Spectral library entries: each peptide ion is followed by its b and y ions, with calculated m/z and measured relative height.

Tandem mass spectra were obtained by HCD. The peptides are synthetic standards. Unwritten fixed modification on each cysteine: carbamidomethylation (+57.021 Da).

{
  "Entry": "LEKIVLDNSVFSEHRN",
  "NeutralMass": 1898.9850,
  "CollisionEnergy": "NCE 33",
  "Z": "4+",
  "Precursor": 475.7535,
  "msms": [[133.061,166,"y1"],[213.614,33,"y3^2+"],[243.134,133,"b2"],[289.162,133,"y2"],[321.651,166,"y5^2+"],[371.229,233,"b3"],[395.186,616,"y6^2+"],[426.221,433,"y3"],[444.720,150,"y7^2+"],[484.313,300,"b4"],[488.236,233,"y8^2+"],[545.257,183,"y9^2+"],[553.293,33,"y14^3+"],[555.263,216,"y4"],[583.381,333,"b5"],[602.771,283,"y10^2+"],[642.295,833,"y5"],[659.313,166,"y11^2+"],[696.465,50,"b6"],[708.847,100,"y12^2+"],[765.389,100,"y13^2+"],[789.364,999,"y6"],[811.492,33,"b7"],[888.432,133,"y7"],[975.464,83,"y8"],[1204.534,33,"y10"]]
}

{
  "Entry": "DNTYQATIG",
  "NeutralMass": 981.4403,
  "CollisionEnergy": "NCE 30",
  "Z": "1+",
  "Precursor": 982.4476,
  "msms": [[189.123,120,"y2"],[230.077,480,"b2"],[331.125,999,"b3"],[494.188,320,"b4"],[622.247,160,"b5"],[693.284,210,"b6"],[907.416,130,"b8"]]
}

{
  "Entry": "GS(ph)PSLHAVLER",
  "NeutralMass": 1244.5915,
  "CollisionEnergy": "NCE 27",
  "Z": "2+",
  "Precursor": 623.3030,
  "msms": [[175.119,140,"y1"],[304.162,40,"y2"],[362.709,70,"y6^2+"],[417.246,100,"y3"],[419.251,40,"y7^2+"],[462.767,40,"y8^2+"],[511.293,999,"y9^2+"],[516.314,130,"y4"],[587.351,350,"y5"],[594.792,60,"y10^2+"],[659.255,30,"b6"],[724.410,559,"y6"],[837.494,140,"y7"],[924.526,230,"y8"],[1071.487,20,"b10"]]
}

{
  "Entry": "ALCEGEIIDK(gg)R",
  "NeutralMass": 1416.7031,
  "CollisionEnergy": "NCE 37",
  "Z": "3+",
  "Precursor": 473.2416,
  "msms": [[175.119,190,"y1"],[185.128,120,"b2"],[345.159,70,"b3"],[417.257,999,"y2"],[474.202,20,"b4"],[531.223,20,"b5"],[532.284,739,"y3"],[645.368,529,"y4"],[660.266,40,"b6"],[758.452,220,"y5"],[887.495,90,"y6"],[944.516,270,"y7"],[1073.559,50,"y8"]]
}

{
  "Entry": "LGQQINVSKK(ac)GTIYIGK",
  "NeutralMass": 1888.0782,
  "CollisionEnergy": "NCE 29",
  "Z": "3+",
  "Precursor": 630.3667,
  "msms": [[147.113,150,"y1"],[171.113,280,"b2"],[204.134,609,"y2"],[299.171,300,"b3"],[317.218,250,"y3"],[427.230,200,"b4"],[461.274,30,"y8^2+"],[480.282,270,"y4"],[525.321,110,"y9^2+"],[540.314,40,"b5"],[568.837,350,"y10^2+"],[569.833,30,"b10^2+"],[593.366,50,"y5"],[618.372,170,"y11^2+"],[648.867,40,"b12^2+"],[675.393,729,"y12^2+"],[694.413,50,"y6"],[731.935,629,"y13^2+"],[751.435,380,"y7"],[753.425,60,"b7"],[786.941,190,"b14^2+"],[795.964,460,"y14^2+"],[843.483,40,"b15^2+"],[859.994,170,"y15^2+"],[888.504,999,"y16^2+"],[921.540,270,"y8"],[1049.635,100,"y9"],[1136.667,250,"y10"],[1235.736,40,"y11"],[1349.779,60,"y12"]]
}

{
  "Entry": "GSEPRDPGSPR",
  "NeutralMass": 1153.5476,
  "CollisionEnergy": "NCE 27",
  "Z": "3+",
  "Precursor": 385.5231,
  "msms": [[145.061,50,"b2"],[175.119,10,"y1"],[257.143,20,"y5^2+"],[272.172,40,"y2"],[359.204,20,"y3"],[392.707,10,"y7^2+"],[416.225,30,"y4"],[441.233,999,"y8^2+"],[505.754,150,"y9^2+"],[513.278,180,"y5"],[549.270,10,"y10^2+"],[642.284,20,"b6"]]
}

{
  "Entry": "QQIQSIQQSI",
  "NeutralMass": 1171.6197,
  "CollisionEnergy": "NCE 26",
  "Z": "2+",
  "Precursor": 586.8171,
  "msms": [[132.102,375,"y1"],[219.134,999,"y2"],[257.124,583,"b2"],[347.193,416,"y3"],[370.208,291,"b3"],[475.251,291,"y4"],[498.267,333,"b4"],[585.299,500,"b5"],[698.383,708,"b6"],[826.442,791,"b7"],[954.500,250,"b8"]]
}

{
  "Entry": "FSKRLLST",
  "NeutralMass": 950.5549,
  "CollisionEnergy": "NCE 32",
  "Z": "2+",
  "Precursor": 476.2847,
  "msms": [[120.066,460,"y1"],[207.098,300,"y2"],[235.108,150,"b2"],[316.698,60,"b5^2+"],[320.182,20,"y3"],[359.235,749,"y6^2+"],[373.240,230,"b6^2+"],[402.751,679,"y7^2+"],[416.756,200,"b7^2+"],[519.304,140,"b4"],[589.367,240,"y5"],[632.388,190,"b5"],[717.462,779,"y6"],[745.472,509,"b6"],[804.494,999,"y7"],[832.504,120,"b7"]]
}

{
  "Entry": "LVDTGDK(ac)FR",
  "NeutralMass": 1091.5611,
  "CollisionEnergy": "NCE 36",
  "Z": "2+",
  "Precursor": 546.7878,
  "msms": [[175.119,110,"y1"],[213.160,180,"b2"],[322.187,50,"y2"],[328.187,50,"b3"],[383.198,10,"y6^2+"],[492.293,300,"y3"],[607.320,60,"y4"],[664.341,250,"y5"],[765.389,470,"y6"],[880.416,999,"y7"],[979.484,120,"y8"]]
}

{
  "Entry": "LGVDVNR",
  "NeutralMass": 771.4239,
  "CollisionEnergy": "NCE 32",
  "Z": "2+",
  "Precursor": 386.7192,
  "msms": [[171.113,140,"b2"],[175.119,180,"y1"],[289.162,60,"y2"],[385.208,10,"b4"],[388.230,470,"y3"],[503.257,599,"y4"],[602.326,260,"y5"],[659.347,999,"y6"]]
}

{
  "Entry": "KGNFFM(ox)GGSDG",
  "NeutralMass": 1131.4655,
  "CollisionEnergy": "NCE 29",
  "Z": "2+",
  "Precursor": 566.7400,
  "msms": [[191.066,999,"y2"],[278.098,220,"y3"],[297.655,70,"b5^2+"],[300.167,190,"b3"],[335.120,50,"y4"],[371.173,450,"b6^2+"],[392.141,260,"y5"],[399.684,330,"b7^2+"],[428.195,80,"b8^2+"],[447.235,320,"b4"],[471.711,90,"b9^2+"],[539.177,230,"y6"],[594.303,599,"b5"],[686.245,90,"y7"],[741.339,869,"b6"],[798.360,330,"b7"],[855.382,789,"b8"],[942.414,679,"b9"]]
}

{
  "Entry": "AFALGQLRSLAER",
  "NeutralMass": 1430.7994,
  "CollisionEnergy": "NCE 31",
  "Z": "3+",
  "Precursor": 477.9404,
  "msms": [[175.119,50,"y1"],[219.113,150,"b2"],[290.150,60,"b3"],[515.294,260,"y9^2+"],[571.836,330,"y10^2+"],[575.315,10,"y5"],[607.354,999,"y11^2+"],[680.888,60,"y12^2+"]]
}